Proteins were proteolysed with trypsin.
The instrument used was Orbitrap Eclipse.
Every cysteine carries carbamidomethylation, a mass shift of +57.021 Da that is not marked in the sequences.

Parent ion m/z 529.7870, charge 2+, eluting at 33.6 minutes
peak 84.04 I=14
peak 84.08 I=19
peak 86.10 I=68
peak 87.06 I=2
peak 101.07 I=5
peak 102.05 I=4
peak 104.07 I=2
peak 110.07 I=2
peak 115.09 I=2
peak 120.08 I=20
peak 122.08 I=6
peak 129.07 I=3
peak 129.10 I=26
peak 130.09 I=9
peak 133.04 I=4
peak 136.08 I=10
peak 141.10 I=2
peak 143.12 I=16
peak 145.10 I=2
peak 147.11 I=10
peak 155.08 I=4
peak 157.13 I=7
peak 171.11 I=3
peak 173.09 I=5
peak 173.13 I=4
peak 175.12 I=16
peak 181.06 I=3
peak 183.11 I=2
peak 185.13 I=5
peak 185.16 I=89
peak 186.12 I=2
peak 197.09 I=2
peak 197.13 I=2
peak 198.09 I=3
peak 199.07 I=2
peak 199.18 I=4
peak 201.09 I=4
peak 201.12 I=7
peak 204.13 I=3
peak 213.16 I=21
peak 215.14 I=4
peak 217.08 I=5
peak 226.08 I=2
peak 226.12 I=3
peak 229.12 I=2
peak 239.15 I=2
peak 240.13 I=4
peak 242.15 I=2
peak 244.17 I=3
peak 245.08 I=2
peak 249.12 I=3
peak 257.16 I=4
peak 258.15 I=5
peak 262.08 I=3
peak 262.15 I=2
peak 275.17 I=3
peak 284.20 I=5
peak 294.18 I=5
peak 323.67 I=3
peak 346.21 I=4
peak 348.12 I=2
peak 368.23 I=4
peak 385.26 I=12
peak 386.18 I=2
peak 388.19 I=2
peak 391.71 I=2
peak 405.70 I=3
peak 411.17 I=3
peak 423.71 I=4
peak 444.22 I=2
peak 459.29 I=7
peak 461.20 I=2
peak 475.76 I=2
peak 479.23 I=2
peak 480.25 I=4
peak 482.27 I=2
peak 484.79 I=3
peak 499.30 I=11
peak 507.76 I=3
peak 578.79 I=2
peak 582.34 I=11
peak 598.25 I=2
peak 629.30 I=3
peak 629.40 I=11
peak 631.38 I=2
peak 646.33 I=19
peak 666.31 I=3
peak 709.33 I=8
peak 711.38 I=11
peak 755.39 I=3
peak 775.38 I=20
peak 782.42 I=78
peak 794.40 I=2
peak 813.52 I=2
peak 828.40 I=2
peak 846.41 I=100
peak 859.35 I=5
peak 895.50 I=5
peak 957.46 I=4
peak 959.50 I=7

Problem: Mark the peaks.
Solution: 175.12 [y1] | 385.26 [y3] | 499.30 [y4] | 646.33 [y5] | 323.67 [y5(2+)] | 775.38 [y6] | 388.19 [y6(2+)] | 846.41 [y7] | 423.71 [y7(2+)] | 959.50 [y8] | 213.16 [b2] | 284.20 [b3] | 368.23 [y3-NH3] | 482.27 [y4-NH3] | 582.34 [y5-CH4SO] | 629.30 [y5-NH3] | 711.38 [y6-CH4SO] | 782.42 [y7-CH4SO] | 828.40 [y7-H2O] | 391.71 [y7-CH4SO(2+)] | 895.50 [y8-CH4SO] | 185.16 [a2] | 157.13 [internal-IA-CO] | 173.09 [internal-AE-CO] | 185.13 [internal-IA] | 201.09 [internal-AE] | 262.08 [internal-M[Oxidation]N] | 348.12 [internal-AEM[Oxidation]] | 84.04 [imm(E-H2O)] | 86.10 [imm(L/I)] | 87.06 [imm(N)] | 102.05 [imm(E)]

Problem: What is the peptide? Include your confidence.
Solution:
1. VIAEM[Oxidation]NPLR (firm, 99%)